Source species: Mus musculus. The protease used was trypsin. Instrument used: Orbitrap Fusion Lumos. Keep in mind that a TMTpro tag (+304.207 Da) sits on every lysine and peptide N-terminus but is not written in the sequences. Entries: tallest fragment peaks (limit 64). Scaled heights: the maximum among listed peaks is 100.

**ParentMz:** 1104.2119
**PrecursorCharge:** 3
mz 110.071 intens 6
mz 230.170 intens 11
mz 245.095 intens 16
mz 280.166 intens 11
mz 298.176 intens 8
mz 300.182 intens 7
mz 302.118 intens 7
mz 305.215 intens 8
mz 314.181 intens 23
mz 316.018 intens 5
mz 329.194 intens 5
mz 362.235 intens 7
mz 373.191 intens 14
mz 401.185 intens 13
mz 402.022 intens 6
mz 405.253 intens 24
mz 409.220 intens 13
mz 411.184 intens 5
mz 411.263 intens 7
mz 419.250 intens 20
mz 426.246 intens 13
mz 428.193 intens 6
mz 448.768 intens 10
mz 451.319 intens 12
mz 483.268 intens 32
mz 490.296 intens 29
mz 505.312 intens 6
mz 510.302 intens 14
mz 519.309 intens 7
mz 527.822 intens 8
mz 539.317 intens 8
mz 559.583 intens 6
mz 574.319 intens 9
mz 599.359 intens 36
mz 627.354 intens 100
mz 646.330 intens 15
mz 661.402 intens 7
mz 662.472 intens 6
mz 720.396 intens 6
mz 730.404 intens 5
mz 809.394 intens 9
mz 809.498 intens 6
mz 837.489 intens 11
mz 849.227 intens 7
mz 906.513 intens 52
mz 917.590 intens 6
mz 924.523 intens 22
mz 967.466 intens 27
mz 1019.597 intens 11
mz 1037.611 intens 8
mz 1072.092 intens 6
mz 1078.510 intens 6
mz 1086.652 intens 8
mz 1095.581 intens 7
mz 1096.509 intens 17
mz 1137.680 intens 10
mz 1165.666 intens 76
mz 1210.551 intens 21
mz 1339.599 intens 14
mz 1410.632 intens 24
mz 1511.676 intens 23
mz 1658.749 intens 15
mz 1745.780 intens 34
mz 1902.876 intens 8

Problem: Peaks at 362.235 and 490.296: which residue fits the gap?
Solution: The distance between the peaks is 128.061, which fits the residue mass of glutamine (Q), 128.059.

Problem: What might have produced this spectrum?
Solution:
1. GQHPLSIQPM[+15.9949]GVSFTAENEGTYYGPPGR (99%)

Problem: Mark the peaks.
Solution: [(110.071, "immonium H"), (245.095, "int(PM[+15.9949])"), (280.166, "int(PLS-H2O)"), (298.176, "int(PLS)"), (302.118, "int(PM[+15.9949]G)"), (305.215, "whole tag"), (314.181, "b3++"), (329.194, "y3+"), (362.235, "b1+"), (401.185, "int(PM[+15.9949]GV)"), (409.220, "y4-NH3+"), (411.263, "int(PLSI)"), (419.250, "b5++"), (426.246, "y4+"), (483.268, "y5+"), (490.296, "b2+"), (510.302, "b7-H2O++"), (519.309, "b7++"), (539.317, "int(PLSIQ)"), (599.359, "a3+"), (627.354, "b3+"), (646.330, "y6+"), (809.394, "y7+"), (809.498, "a5+"), (837.489, "b5+"), (906.513, "b6-H2O+"), (924.523, "b6+"), (967.466, "y9+"), (1019.597, "b7-H2O+"), (1037.611, "b7+"), (1096.509, "y10+"), (1165.666, "b8+"), (1210.551, "y11+"), (1339.599, "y12+"), (1410.632, "y13+"), (1511.676, "y14+"), (1658.749, "y15+"), (1745.780, "y16+")]

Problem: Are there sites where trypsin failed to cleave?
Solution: None were missed.

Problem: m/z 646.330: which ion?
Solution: Peak m/z 646.330 -> y6+: the last 6 residues (YGPPGR), charge 1+.

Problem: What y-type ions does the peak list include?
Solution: y3, y4, y5, y6, y7, y9, y10, y11, y12, y13, y14, y15 and y16.

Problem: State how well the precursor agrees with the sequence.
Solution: Computed m/z 1104.2089, giving +2.7 ppm error.